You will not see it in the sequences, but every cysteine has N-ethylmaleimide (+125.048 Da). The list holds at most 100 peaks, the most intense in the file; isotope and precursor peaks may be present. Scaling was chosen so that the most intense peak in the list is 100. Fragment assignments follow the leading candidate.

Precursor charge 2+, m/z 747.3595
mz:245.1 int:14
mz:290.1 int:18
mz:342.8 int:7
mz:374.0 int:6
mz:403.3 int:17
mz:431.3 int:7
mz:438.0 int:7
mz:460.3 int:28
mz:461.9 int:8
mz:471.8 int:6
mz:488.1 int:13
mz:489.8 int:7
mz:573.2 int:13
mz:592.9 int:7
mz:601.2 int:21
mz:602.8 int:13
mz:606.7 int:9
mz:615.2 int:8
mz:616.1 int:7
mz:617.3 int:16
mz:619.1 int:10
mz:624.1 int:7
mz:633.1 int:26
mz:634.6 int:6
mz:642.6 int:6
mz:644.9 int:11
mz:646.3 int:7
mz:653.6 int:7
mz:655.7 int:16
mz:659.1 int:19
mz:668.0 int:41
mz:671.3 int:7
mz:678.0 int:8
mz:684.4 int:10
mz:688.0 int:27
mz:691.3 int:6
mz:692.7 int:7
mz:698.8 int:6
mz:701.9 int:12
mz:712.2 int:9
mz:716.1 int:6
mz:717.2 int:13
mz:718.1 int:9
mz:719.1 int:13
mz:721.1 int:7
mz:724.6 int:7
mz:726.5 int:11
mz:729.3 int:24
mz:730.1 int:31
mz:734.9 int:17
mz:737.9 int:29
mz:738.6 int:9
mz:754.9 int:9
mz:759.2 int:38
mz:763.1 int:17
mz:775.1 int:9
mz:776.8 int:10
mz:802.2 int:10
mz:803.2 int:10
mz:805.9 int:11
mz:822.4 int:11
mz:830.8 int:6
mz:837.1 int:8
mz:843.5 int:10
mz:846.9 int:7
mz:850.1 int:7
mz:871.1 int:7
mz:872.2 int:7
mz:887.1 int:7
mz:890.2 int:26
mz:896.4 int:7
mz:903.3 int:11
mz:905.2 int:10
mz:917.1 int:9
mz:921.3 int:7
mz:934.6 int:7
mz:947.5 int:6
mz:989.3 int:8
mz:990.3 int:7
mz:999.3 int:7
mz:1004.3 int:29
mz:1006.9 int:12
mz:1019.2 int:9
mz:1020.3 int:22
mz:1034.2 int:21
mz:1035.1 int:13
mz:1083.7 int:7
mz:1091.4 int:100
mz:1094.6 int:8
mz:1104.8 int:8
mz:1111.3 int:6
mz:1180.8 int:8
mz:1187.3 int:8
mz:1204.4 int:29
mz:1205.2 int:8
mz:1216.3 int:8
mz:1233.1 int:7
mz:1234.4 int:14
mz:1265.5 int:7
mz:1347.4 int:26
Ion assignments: 460.3 is y4 | 688.0 is y5 +C | 759.2 is y6 +A | 890.2 is y7 +M | 1004.3 is y8 +N | 1091.4 is y9 +S | 1204.4 is y10 +L | 602.8 is y10 2+ | 668.0 is y11 2+ +M | 290.1 is b3 +SAM | 1034.2 is b9 | 1234.4 is b11 +SL | 1347.4 is b12 +I | 872.2 is y7-H2O | 1187.3 is y10-NH3 | 717.2 is b7-H2O | 1216.3 is b11-H2O | 1035.1 is b9 isotope | 1205.2 is y10 isotope
Top candidate: SAMLSNMACSLIK
P(correct): 0.99
Next best: none found
Elemental formula: C62H108N16O20S3
Theoretical neutral mass: 1492.7088 Da
Explained intensity: 36%
Order taken from the database: S1-A2, S10-L11

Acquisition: Protease used: trypsin. Recorded with CID fragmentation (instrument: Orbitrap Fusion Lumos). Fragment masses are of low resolution, good to about 0.5 m/z.